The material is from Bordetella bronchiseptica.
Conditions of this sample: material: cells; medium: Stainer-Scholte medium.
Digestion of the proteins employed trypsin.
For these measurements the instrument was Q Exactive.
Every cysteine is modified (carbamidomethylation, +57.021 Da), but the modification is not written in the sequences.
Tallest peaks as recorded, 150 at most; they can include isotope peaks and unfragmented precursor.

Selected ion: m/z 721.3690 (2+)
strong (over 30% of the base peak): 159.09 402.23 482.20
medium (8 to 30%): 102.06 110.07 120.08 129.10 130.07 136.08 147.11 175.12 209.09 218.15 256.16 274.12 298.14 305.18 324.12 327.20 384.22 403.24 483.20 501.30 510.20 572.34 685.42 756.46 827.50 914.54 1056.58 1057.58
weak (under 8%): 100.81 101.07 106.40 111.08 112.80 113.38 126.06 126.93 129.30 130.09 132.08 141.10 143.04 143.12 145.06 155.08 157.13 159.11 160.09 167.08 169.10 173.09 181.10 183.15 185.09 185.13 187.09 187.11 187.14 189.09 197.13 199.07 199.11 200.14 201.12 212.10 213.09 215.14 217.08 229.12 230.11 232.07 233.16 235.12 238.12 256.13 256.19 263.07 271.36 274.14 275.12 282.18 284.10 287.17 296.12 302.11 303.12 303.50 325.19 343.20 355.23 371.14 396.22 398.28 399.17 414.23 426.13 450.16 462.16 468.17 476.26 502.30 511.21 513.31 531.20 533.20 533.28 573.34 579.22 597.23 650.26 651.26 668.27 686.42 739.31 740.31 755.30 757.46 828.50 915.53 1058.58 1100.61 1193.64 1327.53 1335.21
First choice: EPDWSAALAVPSAK
Assignment confidence: very strong, 99%
Mods: none
Molecular formula: C65H100N16O21
Calculated monoisotopic mass: 1440.7249 Da
Matched intensity: 58%
Bonds covered: 11 of 13
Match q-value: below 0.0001
Species: Bordetella bronchiseptica
Fragment matches: [(147.11, "y1+"), (218.15, "y2+"), (305.18, "y3+"), (402.23, "y4+"), (501.30, "y5+"), (572.34, "y6+"), (685.42, "y7+"), (756.46, "y8+"), (827.50, "y9+"), (914.54, "y10+"), (1100.61, "y11+"), (129.10, "y1-H2O+"), (130.09, "y1-NH3+"), (200.14, "y2-H2O+"), (201.12, "y2-NH3+"), (287.17, "y3-H2O+"), (384.22, "y4-H2O+"), (209.09, "b2-H2O+"), (324.12, "b3-H2O+"), (510.20, "b4-H2O+"), (597.23, "b5-H2O+"), (668.27, "b6-H2O+"), (739.31, "b7-H2O+"), (102.06, "a1+"), (199.11, "a2+"), (157.13, "internal-AL-CO"), (167.08, "internal-PS-H2O"), (185.09, "internal-PS"), (185.13, "internal-AL"), (197.13, "internal-VP"), (212.10, "internal-SAA-H2O"), (213.09, "internal-PD"), (230.11, "internal-SAA"), (238.12, "internal-PSA-H2O"), (256.13, "internal-PSA"), (256.16, "internal-AAL"), (274.12, "internal-WS"), (302.11, "internal-DW"), (327.20, "internal-AALA"), (343.20, "internal-SAAL"), (355.23, "internal-ALAV"), (399.17, "internal-PDW"), (159.09, "immonium W"), (160.09, "immonium W M+1"), (275.12, "internal-WS M+1"), (303.12, "internal-DW M+1"), (403.24, "y4+ M+1"), (573.34, "y6+ M+1"), (686.42, "y7+ M+1"), (740.31, "b7-H2O+ M+1"), (757.46, "y8+ M+1"), (828.50, "y9+ M+1"), (915.53, "y10+ M+1")]